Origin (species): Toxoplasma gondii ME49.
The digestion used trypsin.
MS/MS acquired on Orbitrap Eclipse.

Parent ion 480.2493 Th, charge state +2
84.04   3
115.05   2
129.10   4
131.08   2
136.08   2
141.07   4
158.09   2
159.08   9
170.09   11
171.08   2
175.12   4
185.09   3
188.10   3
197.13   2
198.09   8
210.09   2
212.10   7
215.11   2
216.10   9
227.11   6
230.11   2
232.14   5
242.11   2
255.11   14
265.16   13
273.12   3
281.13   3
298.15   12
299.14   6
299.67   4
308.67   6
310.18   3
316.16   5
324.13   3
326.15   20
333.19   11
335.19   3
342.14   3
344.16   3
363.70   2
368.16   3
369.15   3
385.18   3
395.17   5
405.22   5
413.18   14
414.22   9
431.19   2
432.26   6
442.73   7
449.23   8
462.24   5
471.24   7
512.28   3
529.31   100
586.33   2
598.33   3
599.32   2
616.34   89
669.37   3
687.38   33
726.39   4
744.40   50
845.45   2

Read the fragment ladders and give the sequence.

The precursor m/z of 480.2493 at charge 2+ translates to a neutral mass of 958.484 Da.

The y series is read from the C-terminus and starts from water plus a proton (19.018):
y1 175.12: +156.10 = R
y2 232.14: +57.02 = G
y3 333.19: +101.05 = T
y4 432.26: +99.07 = V
y5 529.31: +97.05 = P
y6 616.34: +87.03 = S
y7 687.38: +71.04 = A
y8 744.40: +57.02 = G
y9 845.45: +101.05 = T
From the final y ion to the full peptide (MH+): 114.04 = a gap consistent with N, or G + G

Beginning at a proton (1.007), read the b ions from the N-terminus:
b 115.05: +114.04 = a gap consistent with N, or G + G
b 216.10: +101.05 = T
b 273.12: +57.02 = G
b 344.16: +71.04 = A
b 431.19: +87.03 = S

Partial sequence: [gap 114.04]TGASPVTGR.

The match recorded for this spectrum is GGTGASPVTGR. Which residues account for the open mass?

The gap of 114.04 is GG, calculated 114.043.
Total: 958.483 Da calculated, 958.484 Da from the precursor.

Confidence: 0.99
Labelled peaks:
| m/z | ion |
|---|---|
| 175.12 | y1 |
| 232.14 | y2 |
| 333.19 | y3 |
| 432.26 | y4 |
| 529.31 | y5 |
| 265.16 | y5 2+ |
| 616.34 | y6 |
| 308.67 | y6 2+ |
| 687.38 | y7 |
| 744.40 | y8 |
| 845.45 | y9 |
| 115.05 | b2 |
| 216.10 | b3 |
| 273.12 | b4 |
| 344.16 | b5 |
| 431.19 | b6 |
| 158.09 | y1-NH3 |
| 215.11 | y2-NH3 |
| 316.16 | y3-NH3 |
| 512.28 | y5-NH3 |
| 598.33 | y6-H2O |
| 599.32 | y6-NH3 |
| 299.67 | y6-H2O 2+ |
| 669.37 | y7-H2O |
| 335.19 | y7-H2O 2+ |
| 726.39 | y8-H2O |
| 363.70 | y8-H2O 2+ |
| 414.22 | y9-H2O 2+ |
| 442.73 | y10-H2O 2+ |
| 198.09 | b3-H2O |
| 255.11 | b4-H2O |
| 326.15 | b5-H2O |
| 413.18 | b6-H2O |
| 188.10 | a3 |
| 471.24 | precursor-H2O 2+ |
| 131.08 | int. GT-CO |
| 141.07 | int. GT-H2O |
| 159.08 | int. GT |
| 185.09 | int. SP |
| 197.13 | int. PV |
| 212.10 | int. TGA-H2O |
| 230.11 | int. TGA |